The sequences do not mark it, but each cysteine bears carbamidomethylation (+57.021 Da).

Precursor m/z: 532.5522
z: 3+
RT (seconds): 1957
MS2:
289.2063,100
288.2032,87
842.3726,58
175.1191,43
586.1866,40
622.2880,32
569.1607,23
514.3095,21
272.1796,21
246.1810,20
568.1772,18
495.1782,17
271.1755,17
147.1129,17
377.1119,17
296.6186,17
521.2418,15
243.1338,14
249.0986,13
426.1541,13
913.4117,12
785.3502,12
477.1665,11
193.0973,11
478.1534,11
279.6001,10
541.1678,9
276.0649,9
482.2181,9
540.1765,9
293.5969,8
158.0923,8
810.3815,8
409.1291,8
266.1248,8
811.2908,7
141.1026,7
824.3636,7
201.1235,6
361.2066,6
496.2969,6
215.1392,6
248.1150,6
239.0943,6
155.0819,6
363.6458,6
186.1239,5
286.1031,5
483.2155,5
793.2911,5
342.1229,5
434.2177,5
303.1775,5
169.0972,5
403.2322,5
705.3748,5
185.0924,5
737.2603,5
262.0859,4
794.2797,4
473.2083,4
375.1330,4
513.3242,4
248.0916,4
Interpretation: QHCCPAGYTCN(deam)VK, almost certain
PTMs: deamidation on N11
Molecular formula: C64H98N20O22S3
Monoisotopic mass: 1594.6327 Da
Backbone bonds with an ion: 11 of 12
Protein: Progranulin (GRN, P28799)
Location: 479-491
Fragment annotation: 842.3726 y7, 586.1866 b4, 622.2880 y5, 569.1607 b4-NH3, 246.1810 y2, 568.1772 b4-H2O, 147.1129 y1, 377.1119 int. TCN(deam), 521.2418 y4, 249.0986 b2-NH3, 426.1541 b3, 913.4117 y8, 785.3502 y6, 540.1765 int. YTCN(deam), 293.5969 b4 2+, 409.1291 b3-NH3, 266.1248 b2, 811.2908 b7, 824.3636 y7-H2O, 361.2066 y3, 248.1150 b2-H2O, 793.2911 b7-H2O, 342.1229 b5 2+, 375.1330 int. CN(deam)V

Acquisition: Derived from Homo sapiens. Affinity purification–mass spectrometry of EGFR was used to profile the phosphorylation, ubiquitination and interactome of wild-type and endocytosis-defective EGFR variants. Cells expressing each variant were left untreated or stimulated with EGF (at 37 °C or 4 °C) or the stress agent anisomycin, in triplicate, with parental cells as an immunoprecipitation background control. Recorded for this sample: material: cells; genotype: wild type EGFR; extract: EGFR immunoprecipitate; method: AP-MS, Q Exactive. The digesting enzyme was trypsin. Dissociation method: HCD.